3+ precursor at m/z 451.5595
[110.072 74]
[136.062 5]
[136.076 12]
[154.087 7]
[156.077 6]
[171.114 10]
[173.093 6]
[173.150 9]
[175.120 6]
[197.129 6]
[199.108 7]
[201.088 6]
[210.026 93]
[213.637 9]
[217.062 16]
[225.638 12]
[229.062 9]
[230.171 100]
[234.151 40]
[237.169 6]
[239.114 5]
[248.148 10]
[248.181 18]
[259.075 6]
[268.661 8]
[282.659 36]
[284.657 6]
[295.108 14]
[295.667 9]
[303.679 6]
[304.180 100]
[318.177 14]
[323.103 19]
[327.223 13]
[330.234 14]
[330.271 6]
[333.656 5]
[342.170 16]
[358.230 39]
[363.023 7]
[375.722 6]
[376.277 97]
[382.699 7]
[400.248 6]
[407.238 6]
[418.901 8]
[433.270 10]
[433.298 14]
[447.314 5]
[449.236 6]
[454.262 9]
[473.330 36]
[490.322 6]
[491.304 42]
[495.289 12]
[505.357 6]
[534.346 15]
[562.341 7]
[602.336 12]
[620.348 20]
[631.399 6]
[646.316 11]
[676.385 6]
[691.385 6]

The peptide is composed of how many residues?
The peptide has 7 residues.

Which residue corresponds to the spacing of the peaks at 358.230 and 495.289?
That is a gap of 137.059, so it matches histidine (H) (residue mass 137.059).

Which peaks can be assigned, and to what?
* 376.277 = y1
* 491.304 = y2
* 620.348 = y3
* 691.385 = y4
* 358.230 = b1
* 495.289 = b2
* 248.148 = b2^2+
* 602.336 = y3-H2O
* 449.236 = y6-H3PO4^2+
* 282.659 = b3-H3PO4^2+
* 318.177 = b4-H3PO4^2+
* 382.699 = b5-H3PO4^2+
* 330.234 = a1
* 418.901 = prec-H3PO4^3+
* 110.072 = immonium H
* 230.171 = cleaved tag

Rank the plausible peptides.
(+229.16)-QHS(+79.97)AEDK(+229.16)
Chance of being right: 0.99

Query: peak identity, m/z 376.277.
m/z 376.277 is y1: the last residue (K), charge 1+.

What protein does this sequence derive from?
Protein PRRC2B (Prrc2b, Q7TPM1), residues 477 to 483.

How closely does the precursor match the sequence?
That is an error of +2.1 ppm, since the calculated m/z is 451.5586.

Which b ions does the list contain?
b1 and b2.